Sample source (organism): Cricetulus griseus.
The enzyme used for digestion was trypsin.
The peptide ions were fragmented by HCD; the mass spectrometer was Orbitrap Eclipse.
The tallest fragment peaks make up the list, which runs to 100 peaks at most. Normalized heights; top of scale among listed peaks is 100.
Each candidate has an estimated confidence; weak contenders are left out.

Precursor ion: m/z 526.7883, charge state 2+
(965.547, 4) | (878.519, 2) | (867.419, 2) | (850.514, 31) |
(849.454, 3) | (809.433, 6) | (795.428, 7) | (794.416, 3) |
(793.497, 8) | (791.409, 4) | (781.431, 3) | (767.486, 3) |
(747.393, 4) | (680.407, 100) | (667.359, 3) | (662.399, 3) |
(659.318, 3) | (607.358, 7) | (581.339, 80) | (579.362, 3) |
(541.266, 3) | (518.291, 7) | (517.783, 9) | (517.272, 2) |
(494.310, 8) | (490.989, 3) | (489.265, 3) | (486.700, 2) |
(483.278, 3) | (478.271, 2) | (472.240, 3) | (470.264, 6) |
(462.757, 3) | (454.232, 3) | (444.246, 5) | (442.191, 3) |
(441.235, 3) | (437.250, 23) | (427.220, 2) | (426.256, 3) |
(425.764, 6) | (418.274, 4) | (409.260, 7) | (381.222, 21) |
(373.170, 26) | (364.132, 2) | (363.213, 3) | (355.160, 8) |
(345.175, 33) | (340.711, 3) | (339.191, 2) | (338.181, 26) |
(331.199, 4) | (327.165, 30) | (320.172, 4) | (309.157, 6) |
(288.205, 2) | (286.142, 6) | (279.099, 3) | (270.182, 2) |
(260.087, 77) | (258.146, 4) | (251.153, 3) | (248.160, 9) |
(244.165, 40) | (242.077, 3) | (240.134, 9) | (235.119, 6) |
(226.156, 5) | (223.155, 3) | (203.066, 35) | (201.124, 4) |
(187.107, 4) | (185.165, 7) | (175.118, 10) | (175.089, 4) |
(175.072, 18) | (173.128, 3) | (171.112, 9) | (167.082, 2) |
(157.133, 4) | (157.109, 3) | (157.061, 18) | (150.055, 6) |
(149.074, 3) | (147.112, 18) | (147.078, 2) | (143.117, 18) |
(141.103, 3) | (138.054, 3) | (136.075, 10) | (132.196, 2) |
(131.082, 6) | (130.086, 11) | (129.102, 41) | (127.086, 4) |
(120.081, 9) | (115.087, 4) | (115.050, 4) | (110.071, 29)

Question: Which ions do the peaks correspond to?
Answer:
| m/z | ion |
|---|---|
| 147.112 | y1 +K |
| 244.165 | y2 +P |
| 381.222 | y3 +H |
| 494.310 | y4 +I |
| 581.339 | y5 +S |
| 680.407 | y6 +V |
| 340.711 | y6++ |
| 793.497 | y7 +L |
| 850.514 | y8 +G |
| 425.764 | y8++ |
| 965.547 | y9 +D |
| 483.278 | y9++ |
| 203.066 | b2 +SD |
| 260.087 | b3 +G |
| 373.170 | b4 +L |
| 472.240 | b5 +V |
| 129.102 | y1-H2O |
| 130.086 | y1-NH3 |
| 226.156 | y2-H2O |
| 363.213 | y3-H2O |
| 662.399 | y6-H2O |
| 242.077 | b3-H2O |
| 355.160 | b4-H2O |
| 454.232 | b5-H2O |
| 541.266 | b6-H2O |
| 791.409 | b8-H2O |
| 175.072 | a2 |
| 345.175 | a4 |
| 444.246 | a5 |
| 517.783 | precursor-H2O++ |
| 143.117 | GL-CO internal |
| 171.112 | GL internal |
| 173.128 | SI-CO internal |
| 187.107 | VS internal |
| 201.124 | SI internal |
| 235.119 | HP internal |
| 270.182 | GLV internal |
| 286.142 | DGL internal |
| 320.172 | SIH-H2O internal |
| 338.181 | SIH internal |
| 437.250 | VSIH internal |
| 110.071 | Imm-H |

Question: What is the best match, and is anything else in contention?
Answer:
- SDGLVSIHPK (high)

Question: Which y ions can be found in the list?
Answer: y1, y2, y3, y4, y5, y6, y7, y8 and y9.